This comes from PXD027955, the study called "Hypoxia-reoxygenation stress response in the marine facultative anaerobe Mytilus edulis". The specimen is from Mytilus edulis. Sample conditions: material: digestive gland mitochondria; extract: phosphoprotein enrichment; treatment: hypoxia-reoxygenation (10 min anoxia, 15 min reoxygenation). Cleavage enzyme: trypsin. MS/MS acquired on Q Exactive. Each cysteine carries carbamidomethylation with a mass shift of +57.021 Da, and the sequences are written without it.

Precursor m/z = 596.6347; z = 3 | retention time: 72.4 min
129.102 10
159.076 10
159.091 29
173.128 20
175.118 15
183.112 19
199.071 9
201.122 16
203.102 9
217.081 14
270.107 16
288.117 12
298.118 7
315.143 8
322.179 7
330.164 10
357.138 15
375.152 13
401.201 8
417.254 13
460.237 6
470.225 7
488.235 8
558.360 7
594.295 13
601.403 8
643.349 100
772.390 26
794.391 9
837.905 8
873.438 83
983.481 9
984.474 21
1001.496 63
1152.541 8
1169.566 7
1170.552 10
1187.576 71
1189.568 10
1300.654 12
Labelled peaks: 159.076 is internal-SA, 159.091 is W immonium, 173.128 is a2, 175.118 is y1, 183.112 is b2-H2O, 199.071 is internal-SE-H2O, 201.122 is b2, 217.081 is internal-SE, 270.107 is internal-ASE-H2O, 288.117 is internal-ASE, 315.143 is internal-WQ, 322.179 is y5^2, 330.164 is internal-SEI, 375.152 is internal-SASE, 401.201 is internal-ASEI, 417.254 is y3, 460.237 is a5, 470.225 is b5-H2O, 488.235 is b5, 594.295 is y9^2, 643.349 is y5, 772.390 is y6, 794.391 is y13^2, 837.905 is y14^2, 873.438 is y7, 983.481 is y8-H2O, 984.474 is y8-NH3, 1001.496 is y8, 1169.566 is y9-H2O, 1170.552 is y9-NH3, 1187.576 is y9, 1300.654 is y10
Peptide: LSASEIWQTEPENKR [99%]
Mods: none; Theoretical neutral mass: 1786.8850 Da; Precursor mass error: -1.5 ppm; Share of listed intensity explained: 90%; Backbone bonds with an ion: 10 of 14; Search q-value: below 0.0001; From protein: Amine oxidase (MEDL_63363, A0A8S3VA73); Species: Mytilus edulis